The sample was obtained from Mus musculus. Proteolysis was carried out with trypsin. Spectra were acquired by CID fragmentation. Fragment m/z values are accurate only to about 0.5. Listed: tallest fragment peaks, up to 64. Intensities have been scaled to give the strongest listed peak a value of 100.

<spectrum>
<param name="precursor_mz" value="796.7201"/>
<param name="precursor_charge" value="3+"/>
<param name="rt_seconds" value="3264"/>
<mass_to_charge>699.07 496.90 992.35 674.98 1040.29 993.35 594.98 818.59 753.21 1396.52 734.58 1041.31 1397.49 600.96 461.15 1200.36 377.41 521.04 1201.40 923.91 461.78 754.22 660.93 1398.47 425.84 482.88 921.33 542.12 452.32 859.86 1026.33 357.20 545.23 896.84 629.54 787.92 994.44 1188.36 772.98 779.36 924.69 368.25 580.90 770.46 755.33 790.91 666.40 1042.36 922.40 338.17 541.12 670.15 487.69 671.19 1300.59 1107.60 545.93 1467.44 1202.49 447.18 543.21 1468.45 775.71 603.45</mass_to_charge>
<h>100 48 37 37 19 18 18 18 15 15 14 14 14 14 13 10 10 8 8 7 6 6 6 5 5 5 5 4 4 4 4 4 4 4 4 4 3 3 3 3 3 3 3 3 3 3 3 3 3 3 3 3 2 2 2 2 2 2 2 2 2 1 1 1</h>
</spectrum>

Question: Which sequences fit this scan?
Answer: [TMT6plex]-SHSPDPAAPVC[Carbamidomethyl]PC[Carbamidomethyl]LQGFYR
Certainty: very high
Close rivals: none

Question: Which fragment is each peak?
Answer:
* 338.17 = y2
* 542.12 = y4
* 670.15 = y5
* 1040.29 = y8
* 521.04 = y8^2
* 1200.36 = y9
* 600.96 = y9^2
* 1396.52 = y11
* 699.07 = y11^2
* 734.58 = y12^2
* 818.59 = y14^2
* 541.12 = b3
* 753.21 = b5
* 377.41 = b5^2
* 921.33 = b7
* 461.15 = b7^2
* 992.35 = b8
* 496.90 = b8^2
* 545.23 = b9^2
* 1188.36 = b10
* 594.98 = b10^2
* 674.98 = b11^2
* 859.86 = b14^2
* 923.91 = b15^2
* 543.21 = y4 iso1
* 754.22 = b5 iso1
* 922.40 = b7 iso1
* 993.35 = b8 iso1
* 1041.31 = y8 iso1
* 1201.40 = y9 iso1
* 1397.49 = y11 iso1